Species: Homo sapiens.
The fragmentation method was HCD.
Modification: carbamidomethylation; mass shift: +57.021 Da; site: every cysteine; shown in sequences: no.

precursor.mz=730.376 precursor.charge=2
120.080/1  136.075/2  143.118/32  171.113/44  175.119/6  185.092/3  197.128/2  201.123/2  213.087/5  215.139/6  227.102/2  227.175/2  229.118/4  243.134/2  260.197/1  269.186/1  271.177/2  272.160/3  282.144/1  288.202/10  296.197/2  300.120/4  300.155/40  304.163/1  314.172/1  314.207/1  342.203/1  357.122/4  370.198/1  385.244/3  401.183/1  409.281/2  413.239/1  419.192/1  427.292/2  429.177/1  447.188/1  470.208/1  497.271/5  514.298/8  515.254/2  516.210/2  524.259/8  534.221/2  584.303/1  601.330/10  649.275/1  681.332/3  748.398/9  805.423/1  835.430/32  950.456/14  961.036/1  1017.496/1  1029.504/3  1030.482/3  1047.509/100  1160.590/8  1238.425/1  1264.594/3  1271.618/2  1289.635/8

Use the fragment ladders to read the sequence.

The precursor appears at m/z 730.376 with charge 2+; its neutral mass is 1458.737 Da.

For the y series, read from the C-terminus and start from water plus a proton (19.018):
y1 175.119: +156.101 = R
y2 288.202: +113.083 = L/I
y4 514.298: +226.096 = maybe E + P; order not shown
y5 601.330: +87.032 = S
y6 748.398: +147.068 = F
y7 835.430: +87.032 = S
y8 950.456: +115.026 = D
y9 1047.509: +97.053 = P
y10 1160.590: +113.081 = L/I
y11 1289.635: +129.045 = E
From the last y ion up to MH+: 170.11 = maybe A + V, or G + L/I; order not shown

b ions read from the N-terminal end; the starting point is a proton (1.007):
b2 171.113: +170.106 = maybe A + V, or G + L/I; order not shown
b3 300.155: +129.042 = E
b4 413.239: +113.084 = L/I

Together the steps give [gap 170.106]ELPDSFS[gap 226.096]LR, with each open stretch written as its mass. L = Leu or Ile.

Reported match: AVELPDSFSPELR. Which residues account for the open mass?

170.106 = AV (calculated 170.106)
226.096 = PE (calculated 226.095)
Peptide mass: 1458.735 Da (calculated).

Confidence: confident, 99%
Annotation: imm F 120.080 | a2 143.118 | b2 171.113 | y1 175.119 | internal SP 185.092 | internal VE-CO 201.123 | internal PD 213.087 | internal EL-CO 215.139 | internal PE 227.102 | internal VE 229.118 | internal EL 243.134 | y2-NH3 271.177 | a3 272.160 | b3-H2O 282.144 | y2 288.202 | internal PDS 300.120 | b3 300.155 | internal VEL 342.203 | a4 385.244 | b4 413.239 | internal SFSP 419.192 | internal PDSF 447.188 | y4-NH3 497.271 | y4 514.298 | y9-H2O^2 515.254 | y9^2 524.259 | internal PDSFS 534.221 | y5-NH3 584.303 | y5 601.330 | y6 748.398 | y7 835.430 | y8 950.456 | y9-H2O 1029.504 | y9-NH3 1030.482 | y9 1047.509 | y10 1160.590 | y11-H2O 1271.618 | y11 1289.635